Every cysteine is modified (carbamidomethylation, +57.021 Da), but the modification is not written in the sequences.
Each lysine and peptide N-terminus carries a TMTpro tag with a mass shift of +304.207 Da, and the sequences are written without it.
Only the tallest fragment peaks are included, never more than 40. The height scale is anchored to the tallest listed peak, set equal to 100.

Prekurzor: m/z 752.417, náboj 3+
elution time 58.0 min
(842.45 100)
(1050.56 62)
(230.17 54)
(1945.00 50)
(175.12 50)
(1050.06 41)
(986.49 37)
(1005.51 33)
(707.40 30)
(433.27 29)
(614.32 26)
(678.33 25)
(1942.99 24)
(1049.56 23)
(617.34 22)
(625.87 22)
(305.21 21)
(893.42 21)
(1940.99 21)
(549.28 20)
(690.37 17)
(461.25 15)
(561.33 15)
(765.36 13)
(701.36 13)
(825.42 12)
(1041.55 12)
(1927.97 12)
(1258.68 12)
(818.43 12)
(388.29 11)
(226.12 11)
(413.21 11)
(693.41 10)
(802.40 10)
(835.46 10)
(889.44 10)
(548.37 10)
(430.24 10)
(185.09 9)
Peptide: QQEQKYPQGVASQR (almost certain, 99%)
Bonds covered: 9 of 13
Source protein: Insulin-like growth factor 2 mRNA-binding protein 2 (IGF2BP2, Q9Y6M1)
Species: Homo sapiens
Measured neutral mass: 2254.229 Da
Stretches of unproven order: P7-Q8, G9-V10, A11-Q13
Ions assigned:
175.12	y1
305.21	intact tag
413.21	y8-NH3^2
433.27	b1
461.25	y4
561.33	b2
617.34	y6
625.87	b5^2
690.37	b3
707.40	b6^2
818.43	b4
825.42	y8-NH3
842.45	y8
1005.51	y9

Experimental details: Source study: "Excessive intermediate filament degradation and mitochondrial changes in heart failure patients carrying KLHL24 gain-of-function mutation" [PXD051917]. Organism of origin: Homo sapiens. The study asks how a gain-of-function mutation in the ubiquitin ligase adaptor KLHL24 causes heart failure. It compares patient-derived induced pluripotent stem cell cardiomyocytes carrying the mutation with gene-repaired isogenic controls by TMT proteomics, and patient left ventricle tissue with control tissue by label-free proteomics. The digest was prepared with trypsin. MS2 spectra: HCD, acquired on Orbitrap Exploris 480.